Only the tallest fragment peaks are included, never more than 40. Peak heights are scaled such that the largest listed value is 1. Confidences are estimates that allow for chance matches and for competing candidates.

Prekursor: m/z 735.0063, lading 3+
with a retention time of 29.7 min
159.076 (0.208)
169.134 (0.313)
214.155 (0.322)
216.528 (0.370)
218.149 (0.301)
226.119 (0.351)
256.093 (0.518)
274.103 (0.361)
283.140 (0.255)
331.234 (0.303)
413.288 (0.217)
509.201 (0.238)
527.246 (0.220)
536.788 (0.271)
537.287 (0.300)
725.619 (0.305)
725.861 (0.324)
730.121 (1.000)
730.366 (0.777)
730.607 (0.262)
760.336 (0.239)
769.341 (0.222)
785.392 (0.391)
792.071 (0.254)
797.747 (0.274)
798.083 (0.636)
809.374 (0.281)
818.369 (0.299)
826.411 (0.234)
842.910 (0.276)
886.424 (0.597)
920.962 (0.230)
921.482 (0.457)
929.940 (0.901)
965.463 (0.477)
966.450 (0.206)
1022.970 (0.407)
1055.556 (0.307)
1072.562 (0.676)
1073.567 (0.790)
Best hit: GTDASSDTQEAVNRHGAMEVK (90%)
Elemental formula: C87H143N29O36S; Calculated mass: 2201.9971 Da; Explained intensity: 29%; Bond coverage: 6 of 20; Source protein: DNA-directed RNA polymerase I subunit RPA34 (Polr1g, Q76KJ5); Protein positions: 182-202; Taxon: Mus musculus; Residues whose order the peaks leave open: G1-T2, T8-K21
Fragment matches: {"y(14) 2+": 785.392, "y(15) 2+": 842.910, "y(16) 2+": 886.424, "y(17) 2+": 929.940, "y(18) 2+": 965.463, "y(19) 2+": 1022.970, "b(2)": 159.076, "b(3)": 274.103, "y(13)-H2O 2+": 725.861, "b(3)-H2O": 256.093}

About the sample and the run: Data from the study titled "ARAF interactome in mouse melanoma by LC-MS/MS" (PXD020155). Sample species: Mus musculus. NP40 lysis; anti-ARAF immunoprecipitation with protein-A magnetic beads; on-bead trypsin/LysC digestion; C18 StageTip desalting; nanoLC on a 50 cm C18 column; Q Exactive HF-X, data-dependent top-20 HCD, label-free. Sample details: strain: NRAS-mutated mouse melanoma cells; material: cultured melanoma cells; medium: HAM F-12 with 10% fetal bovine serum; extract: anti-ARAF immunoprecipitation, on-bead tryptic digest. The protease used was trypsin. Fragmentation was carried out by HCD, with Q Exactive HF-X as the instrument.